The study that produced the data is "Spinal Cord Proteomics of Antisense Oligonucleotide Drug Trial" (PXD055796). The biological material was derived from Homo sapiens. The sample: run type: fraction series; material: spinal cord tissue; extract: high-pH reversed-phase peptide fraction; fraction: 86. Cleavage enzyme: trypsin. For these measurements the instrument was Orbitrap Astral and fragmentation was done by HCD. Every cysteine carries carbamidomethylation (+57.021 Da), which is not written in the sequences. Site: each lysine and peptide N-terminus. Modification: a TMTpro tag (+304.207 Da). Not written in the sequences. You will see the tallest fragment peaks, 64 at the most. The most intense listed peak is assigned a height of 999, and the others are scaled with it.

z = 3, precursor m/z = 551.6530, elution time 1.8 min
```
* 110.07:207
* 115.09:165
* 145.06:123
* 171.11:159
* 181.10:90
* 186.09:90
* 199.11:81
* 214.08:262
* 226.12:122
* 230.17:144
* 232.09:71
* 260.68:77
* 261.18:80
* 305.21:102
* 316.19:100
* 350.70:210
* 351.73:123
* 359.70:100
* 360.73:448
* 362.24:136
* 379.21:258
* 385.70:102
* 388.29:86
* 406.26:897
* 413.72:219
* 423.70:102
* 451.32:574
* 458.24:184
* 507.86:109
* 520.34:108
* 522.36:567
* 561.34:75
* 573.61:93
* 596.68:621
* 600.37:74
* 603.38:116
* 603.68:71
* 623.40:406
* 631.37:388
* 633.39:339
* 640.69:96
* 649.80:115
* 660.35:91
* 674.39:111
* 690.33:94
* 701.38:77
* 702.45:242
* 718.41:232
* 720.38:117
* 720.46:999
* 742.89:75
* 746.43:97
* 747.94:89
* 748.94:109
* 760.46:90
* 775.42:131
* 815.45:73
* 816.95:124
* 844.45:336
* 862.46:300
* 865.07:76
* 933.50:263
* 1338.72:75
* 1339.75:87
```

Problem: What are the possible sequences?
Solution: TPQSGSAPTAK
Certainty: very strong, 99%

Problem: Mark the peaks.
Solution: 451.32: y1; 522.36: y2; 623.40: y3; 720.46: y4; 360.73: y4^2; 406.26: b1; 631.37: b3; 718.41: b4; 775.42: b5; 862.46: b6; 933.50: b7; 702.45: y4-18; 351.73: y4-18^2; 701.38: b4-17; 844.45: b6-18; 603.38: a3; 145.06: SG internal; 171.11: PT-28 internal; 181.10: PT-18 internal; 199.11: PT internal; 214.08: SGS-18 internal; 226.12: PQ internal; 232.09: SGS internal; 305.21: intact tag

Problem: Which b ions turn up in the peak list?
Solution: b1, b3, b4, b5, b6 and b7.

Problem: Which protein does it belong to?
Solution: Coiled-coil and C2 domain-containing protein 1A (CC2D1A, Q6P1N0), residues 470 to 480.